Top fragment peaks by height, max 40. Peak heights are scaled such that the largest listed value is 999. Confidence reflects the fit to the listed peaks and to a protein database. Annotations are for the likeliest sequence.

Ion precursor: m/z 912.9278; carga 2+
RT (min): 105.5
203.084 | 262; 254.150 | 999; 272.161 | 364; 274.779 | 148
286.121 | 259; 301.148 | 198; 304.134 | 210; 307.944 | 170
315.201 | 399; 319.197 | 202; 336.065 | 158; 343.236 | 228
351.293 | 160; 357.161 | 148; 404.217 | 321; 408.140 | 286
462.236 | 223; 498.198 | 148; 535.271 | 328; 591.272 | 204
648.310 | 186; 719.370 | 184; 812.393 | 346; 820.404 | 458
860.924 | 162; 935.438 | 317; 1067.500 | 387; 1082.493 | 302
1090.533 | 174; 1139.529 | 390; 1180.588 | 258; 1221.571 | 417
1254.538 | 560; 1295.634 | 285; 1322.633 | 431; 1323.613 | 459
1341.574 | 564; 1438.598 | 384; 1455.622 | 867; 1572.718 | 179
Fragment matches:
203.084  b2
286.121  b3-H2O
304.134  b3
357.161  b4-H2O
462.236  y3
591.272  y4
719.370  y5
1090.533  y8
1221.571  y9
1322.633  y10
What it could be:
1. MATAQTMEELKEWEK, probability 99%
Theoretical neutral mass: 1823.8434 Da
Matched intensity: 20%
Bond coverage: 8 of 14
Source protein: ATP synthase epsilon chain (atpC, O66903)
Order taken from the database: M1-A2, A4-Q5, E8-L10, W13-K15
Apparently also in the isolation window: GTLVNSDGFDGLDSETAK, 2+, precursor 913.43. Ions: b3 272.161, y3 319.197, y5 535.271, y8 820.404, y10 1082.493, y12 1254.538, y13 1341.574, y14 1455.622

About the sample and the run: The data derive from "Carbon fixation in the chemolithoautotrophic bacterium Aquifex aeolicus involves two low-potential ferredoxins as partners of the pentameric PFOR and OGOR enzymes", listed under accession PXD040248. The sample was prepared from Aquifex aeolicus. Shotgun proteomic profiling of the chemolithoautotrophic hyperthermophile Aquifex aeolicus grown on hydrogen, thiosulfate and CO2, to check which carbon fixation enzymes (reverse TCA cycle, putative Wood-Ljungdahl-like pathway) are produced. These two runs are duplicate total-protein extracts prepared with the S-Trap method; there is no experimental contrast. The protease here was trypsin. Fragmentation: HCD; instrument: Q Exactive.